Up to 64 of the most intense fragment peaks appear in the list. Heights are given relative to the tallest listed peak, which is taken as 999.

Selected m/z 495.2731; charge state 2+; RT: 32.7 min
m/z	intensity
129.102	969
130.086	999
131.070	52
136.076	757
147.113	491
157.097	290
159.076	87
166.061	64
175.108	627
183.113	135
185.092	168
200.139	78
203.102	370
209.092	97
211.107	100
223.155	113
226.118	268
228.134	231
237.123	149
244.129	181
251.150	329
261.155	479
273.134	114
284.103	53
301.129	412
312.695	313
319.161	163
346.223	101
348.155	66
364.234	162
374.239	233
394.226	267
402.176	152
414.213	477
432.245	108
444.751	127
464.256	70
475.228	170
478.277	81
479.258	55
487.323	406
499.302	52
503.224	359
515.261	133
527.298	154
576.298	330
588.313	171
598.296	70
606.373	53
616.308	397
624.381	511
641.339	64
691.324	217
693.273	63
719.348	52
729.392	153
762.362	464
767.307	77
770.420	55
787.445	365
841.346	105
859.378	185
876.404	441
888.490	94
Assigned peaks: y1-H2O = 129.10; y1-NH3 = 130.09; imm. Y = 136.08; y1 = 147.11; a2 = 175.11; b2-H2O = 185.09; b2 = 203.10; int HL-CO = 223.16; y2-NH3 = 244.13; int HL = 251.15; y2 = 261.16; int YH-CO = 273.13; int YH = 301.13; y5++ = 312.70; b3-H2O = 348.16; int HLI = 364.23; y3 = 374.24; y6++ = 394.23; int TYH = 402.18; int YHL = 414.21; y7++ = 444.75; a4 = 475.23; int HLIN = 478.28; y4 = 487.32; b4 = 503.22; int TYHL = 515.26; int YHLI = 527.30; a5 = 588.31; b5-H2O = 598.30; b5 = 616.31; y5 = 624.38; b6 = 729.39; y6-NH3 = 770.42; y6 = 787.45; y7 = 888.49
Best match: TTYHLINK - 99%
Modifications: none; Formula: C45H72N12O13; Precursor mass error: -2.6 ppm; Matched intensity: 72%; Bond coverage: 7 of 7; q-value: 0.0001; Protein: glycerate dehydrogenase (AXG93_3384s1960, A0A176WGK2); Organism: Marchantia polymorpha
Likely co-fragmented peptide: INADGSLGDK [z=2] - b2 = 228.13; y3 = 319.16; y4 = 432.25; y6 = 576.30; y7 = 691.32; y8 = 762.36; y9 = 876.40

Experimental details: Origin (species): Marchantia polymorpha. Enzyme: trypsin. Measured on Orbitrap Exploris 480 (HCD).